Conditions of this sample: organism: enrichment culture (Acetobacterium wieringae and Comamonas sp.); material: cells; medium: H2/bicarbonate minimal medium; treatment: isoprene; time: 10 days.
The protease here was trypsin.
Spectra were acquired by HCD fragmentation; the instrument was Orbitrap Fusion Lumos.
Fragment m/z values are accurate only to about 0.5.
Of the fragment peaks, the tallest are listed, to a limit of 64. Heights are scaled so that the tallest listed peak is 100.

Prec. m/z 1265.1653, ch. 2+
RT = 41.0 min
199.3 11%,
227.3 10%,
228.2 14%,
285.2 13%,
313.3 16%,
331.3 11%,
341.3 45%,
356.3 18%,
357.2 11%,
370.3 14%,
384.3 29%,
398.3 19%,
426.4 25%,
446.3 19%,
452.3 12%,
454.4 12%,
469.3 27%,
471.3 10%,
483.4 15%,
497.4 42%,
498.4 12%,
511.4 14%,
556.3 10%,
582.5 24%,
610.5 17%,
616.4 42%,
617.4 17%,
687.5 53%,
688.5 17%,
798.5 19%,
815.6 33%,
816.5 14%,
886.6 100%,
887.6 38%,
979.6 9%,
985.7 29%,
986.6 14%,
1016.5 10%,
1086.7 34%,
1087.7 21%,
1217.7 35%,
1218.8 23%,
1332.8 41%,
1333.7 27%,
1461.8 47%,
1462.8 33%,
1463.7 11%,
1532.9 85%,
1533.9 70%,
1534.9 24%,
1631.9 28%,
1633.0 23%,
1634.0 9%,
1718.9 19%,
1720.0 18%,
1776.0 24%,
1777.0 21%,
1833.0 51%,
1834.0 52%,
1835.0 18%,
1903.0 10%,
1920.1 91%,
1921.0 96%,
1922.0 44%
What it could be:
1) IIGGIGVSGGSVAEDMTVAQAGLDALK [50%]
2) IIGGIGVSGGSVAEDMTVAQAGLDAIK [50%]
These differ only by I and L, which have the same mass.
Peak assignments, taking the likeliest candidate:
199.3 11% "a2",
227.3 10% "b2",
228.2 14% "unknown",
285.2 13% "unknown",
313.3 16% "a4 or y3-H2O",
331.3 11% "y3",
341.3 45% "b4",
356.3 18% "unknown",
357.2 11% "unknown",
370.3 14% "unknown",
384.3 29% "unknown",
398.3 19% "unknown",
426.4 25% "a5",
446.3 19% "y4",
452.3 12% "unknown",
454.4 12% "b5",
469.3 27% "unknown",
471.3 10% "unknown",
483.4 15% "a6",
497.4 42% "unknown",
498.4 12% "unknown",
511.4 14% "b6",
556.3 10% "unknown",
582.5 24% "a7",
610.5 17% "b7",
616.4 42% "y6",
617.4 17% "y6 13C",
687.5 53% "y7",
688.5 17% "y7 13C",
798.5 19% "y8-NH3",
815.6 33% "y8",
816.5 14% "unknown",
886.6 100% "y9",
887.6 38% "y9 13C",
979.6 9% "b12-H2O",
985.7 29% "y10",
986.6 14% "y10 13C",
1016.5 10% "unknown",
1086.7 34% "y11",
1087.7 21% "y11 13C",
1217.7 35% "y12",
1218.8 23% "y12 13C",
1332.8 41% "y13",
1333.7 27% "y13 13C",
1461.8 47% "y14",
1462.8 33% "y14 13C",
1463.7 11% "unknown",
1532.9 85% "y15",
1533.9 70% "y15 13C",
1534.9 24% "unknown",
1631.9 28% "y16",
1633.0 23% "y16 13C",
1634.0 9% "unknown",
1718.9 19% "y17",
1720.0 18% "y17 13C",
1776.0 24% "y18",
1777.0 21% "y18 13C",
1833.0 51% "y19",
1834.0 52% "y19 13C",
1835.0 18% "unknown",
1903.0 10% "y20-NH3",
1920.1 91% "y20",
1921.0 96% "y20 13C",
1922.0 44% "unknown"